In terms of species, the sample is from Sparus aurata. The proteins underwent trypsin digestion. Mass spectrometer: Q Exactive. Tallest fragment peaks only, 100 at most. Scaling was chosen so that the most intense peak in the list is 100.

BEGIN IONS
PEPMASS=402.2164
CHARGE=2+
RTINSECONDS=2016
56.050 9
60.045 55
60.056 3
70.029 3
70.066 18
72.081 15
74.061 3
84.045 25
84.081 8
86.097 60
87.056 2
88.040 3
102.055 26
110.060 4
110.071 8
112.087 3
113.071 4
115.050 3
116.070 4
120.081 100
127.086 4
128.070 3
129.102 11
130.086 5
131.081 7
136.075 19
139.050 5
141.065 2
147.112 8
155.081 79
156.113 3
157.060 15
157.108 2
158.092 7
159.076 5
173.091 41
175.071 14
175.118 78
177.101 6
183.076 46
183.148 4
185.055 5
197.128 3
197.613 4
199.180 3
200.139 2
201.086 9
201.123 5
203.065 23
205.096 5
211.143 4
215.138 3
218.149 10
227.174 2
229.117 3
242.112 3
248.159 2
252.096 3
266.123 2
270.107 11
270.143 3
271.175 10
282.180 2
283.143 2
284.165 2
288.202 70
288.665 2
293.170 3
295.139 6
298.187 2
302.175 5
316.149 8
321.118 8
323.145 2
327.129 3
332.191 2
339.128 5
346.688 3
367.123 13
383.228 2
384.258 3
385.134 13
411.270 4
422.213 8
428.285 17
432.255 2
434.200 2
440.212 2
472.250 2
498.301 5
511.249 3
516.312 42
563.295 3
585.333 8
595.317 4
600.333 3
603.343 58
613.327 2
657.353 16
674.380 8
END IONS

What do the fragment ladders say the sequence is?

A neutral mass of 802.418 Da follows from the precursor at m/z 402.2164 with charge 2+.

The y ions, taken from the C-terminus, build up from water plus a proton (19.018):
y1 175.118: +156.100 = R
y2 288.202: +113.084 = L/I
y4 516.312: +228.110 = possibly D + L/I, or E + V, or M + P
y5 603.343: +87.031 = S
y6 674.380: +71.037 = A
Delta mass, final y ion to intact peptide (MH+): 129.05 = E

So far the sequence reads EAS{228.110}LR, with masses in place of the unread parts. Leu and Ile weigh the same, so both are written L.

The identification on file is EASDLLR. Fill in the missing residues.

228.110: DL, 228.111 by calculation
The whole peptide comes to 802.418 Da, against 802.418 measured.

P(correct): 95%
Fragment ions: imm(S) 60.045, imm(E-H2O) 84.045, imm(L/I) 86.097, imm(D) 88.040, a_1 102.055, imm(R-NH3) 112.087, internal AS-CO 131.081, internal AS-H2O 141.065, y_1-H2O 157.108, y_1-NH3 158.092, internal AS 159.076, a_2 173.091, internal SD-CO 175.071, y_1 175.118, b_2-H2O 183.076, internal SD-H2O 185.055, internal LL-CO 199.180, b_2 201.086, internal DL-CO 201.123, internal SD 203.065, internal LL 227.174, internal DL 229.117, b_3-H2O 270.107, y_2-NH3 271.175, y_2 288.202, y_5-H2O^2 293.170, y_5^2 302.175, internal SDL 316.149, y_3-NH3 384.258, b_4-H2O 385.134, y_4-H2O 498.301, y_4 516.312, y_5-H2O 585.333, y_5 603.343, y_6-NH3 657.353, y_6 674.380